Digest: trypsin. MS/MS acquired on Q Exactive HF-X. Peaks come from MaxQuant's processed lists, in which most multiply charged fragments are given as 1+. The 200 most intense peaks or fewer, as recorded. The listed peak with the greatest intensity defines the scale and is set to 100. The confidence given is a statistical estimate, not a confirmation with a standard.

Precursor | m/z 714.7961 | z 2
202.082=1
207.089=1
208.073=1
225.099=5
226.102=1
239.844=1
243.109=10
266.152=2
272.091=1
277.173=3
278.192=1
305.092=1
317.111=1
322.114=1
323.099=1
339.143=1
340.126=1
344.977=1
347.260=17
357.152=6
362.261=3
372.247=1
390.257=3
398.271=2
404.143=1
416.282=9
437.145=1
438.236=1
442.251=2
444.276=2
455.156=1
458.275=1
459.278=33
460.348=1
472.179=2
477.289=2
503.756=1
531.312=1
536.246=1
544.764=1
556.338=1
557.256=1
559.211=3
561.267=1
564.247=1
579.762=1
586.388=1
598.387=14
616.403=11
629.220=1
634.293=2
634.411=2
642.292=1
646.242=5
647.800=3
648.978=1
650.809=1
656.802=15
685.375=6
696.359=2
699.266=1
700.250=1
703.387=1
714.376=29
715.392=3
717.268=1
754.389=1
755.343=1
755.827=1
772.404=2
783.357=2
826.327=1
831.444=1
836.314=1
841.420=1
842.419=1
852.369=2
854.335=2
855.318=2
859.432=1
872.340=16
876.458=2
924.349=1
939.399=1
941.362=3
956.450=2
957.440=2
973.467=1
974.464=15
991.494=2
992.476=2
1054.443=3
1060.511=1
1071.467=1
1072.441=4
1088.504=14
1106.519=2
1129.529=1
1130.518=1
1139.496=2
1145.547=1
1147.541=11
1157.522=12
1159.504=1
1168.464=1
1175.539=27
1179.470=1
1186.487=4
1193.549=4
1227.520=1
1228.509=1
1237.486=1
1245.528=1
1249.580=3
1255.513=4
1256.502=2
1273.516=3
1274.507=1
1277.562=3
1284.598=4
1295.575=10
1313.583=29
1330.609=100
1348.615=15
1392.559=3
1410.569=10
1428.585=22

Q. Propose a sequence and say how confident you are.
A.
* R(+6)NIS(ph)PESSDNSH - 99%

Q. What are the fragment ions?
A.
m/z 243.109: y2
m/z 357.152: y3
m/z 472.179: y4
m/z 559.211: y5
m/z 646.242: y6
m/z 872.340: y8
m/z 277.173: b2
m/z 390.257: b3
m/z 557.256: b4
m/z 783.357: b6
m/z 1072.441: b9
m/z 1186.487: b10
m/z 1273.516: b11
m/z 225.099: y2-H2O
m/z 339.143: y3-H2O
m/z 340.126: y3-NH3
m/z 455.156: y4-NH3
m/z 629.220: y6-NH3
m/z 854.335: y8-H2O
m/z 855.318: y8-NH3
m/z 941.362: y9-H3PO4
m/z 372.247: b3-H2O
m/z 459.278: b4-H3PO4
m/z 685.375: b6-H3PO4
m/z 772.404: b7-H3PO4
m/z 852.369: b7-H2O
m/z 859.432: b8-H3PO4
m/z 939.399: b8-H2O
m/z 974.464: b9-H3PO4
m/z 1088.504: b10-H3PO4
m/z 1168.464: b10-H2O
m/z 1175.539: b11-H3PO4
m/z 1255.513: b11-H2O
m/z 362.261: a3
m/z 1245.528: a11
m/z 1428.585: precursor
m/z 317.111: int SDN
m/z 404.143: int SSDN
m/z 226.102: y2-H2O isotope
m/z 1256.502: b11-H2O isotope
m/z 1274.507: b11 isotope

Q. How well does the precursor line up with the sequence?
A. +0.2 ppm, based on a calculated m/z of 714.7960.